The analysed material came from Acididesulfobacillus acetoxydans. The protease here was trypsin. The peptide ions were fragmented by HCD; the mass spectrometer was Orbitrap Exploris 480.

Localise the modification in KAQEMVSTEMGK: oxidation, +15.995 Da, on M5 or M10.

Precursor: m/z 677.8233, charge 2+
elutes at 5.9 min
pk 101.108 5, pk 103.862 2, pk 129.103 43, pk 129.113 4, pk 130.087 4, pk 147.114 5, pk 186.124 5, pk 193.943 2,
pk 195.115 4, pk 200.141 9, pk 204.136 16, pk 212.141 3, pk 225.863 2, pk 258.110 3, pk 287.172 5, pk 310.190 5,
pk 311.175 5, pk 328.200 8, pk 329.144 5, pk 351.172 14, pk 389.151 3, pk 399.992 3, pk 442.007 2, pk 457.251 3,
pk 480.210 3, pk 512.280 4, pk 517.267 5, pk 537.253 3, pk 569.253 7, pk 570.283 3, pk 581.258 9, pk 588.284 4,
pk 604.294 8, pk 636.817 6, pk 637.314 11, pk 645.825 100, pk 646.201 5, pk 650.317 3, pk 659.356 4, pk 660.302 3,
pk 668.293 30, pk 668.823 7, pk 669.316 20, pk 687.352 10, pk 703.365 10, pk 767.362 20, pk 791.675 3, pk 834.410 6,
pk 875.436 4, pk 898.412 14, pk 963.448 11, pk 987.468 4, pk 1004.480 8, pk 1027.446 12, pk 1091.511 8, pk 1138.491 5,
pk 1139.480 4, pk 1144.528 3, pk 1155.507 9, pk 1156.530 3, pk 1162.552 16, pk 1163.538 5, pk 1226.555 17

The position is M10, as in KAQEMVSTEM[Oxidation]GK. Take y3 at 351.172, y6 at 668.293 and y7 at 767.362: this evidence fits M10 and not M5.

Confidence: firm
Fragment assignments: 101.108 [a1], 129.103 [y1-18], 130.087 [y1-17], 147.114 [y1], 186.124 [y2-18], 200.141 [b2], 204.136 [y2], 258.110 [int QE], 287.172 [y3-64], 310.190 [b3-18], 311.175 [b3-17], 328.200 [b3], 329.144 [int AQE], 351.172 [y3], 389.151 [int QEM], 457.251 [b4], 480.210 [y4], 517.267 [y5-64], 569.253 [y10-18^2+], 570.283 [b5-18], 581.258 [y5], 588.284 [b5], 604.294 [y6-64], 645.825 [prec-64^2+], 659.356 [a6], 668.293 [y6], 668.823 [prec-18^2+], 669.316 [prec-17^2+], 687.352 [b6], 703.365 [y7-64], 767.362 [y7], 834.410 [y8-64], 875.436 [b8], 898.412 [y8], 963.448 [y9-64], 1004.480 [b9], 1027.446 [y9], 1091.511 [y10-64], 1138.491 [y10-17], 1155.507 [y10], 1162.552 [y11-64], 1226.555 [y11]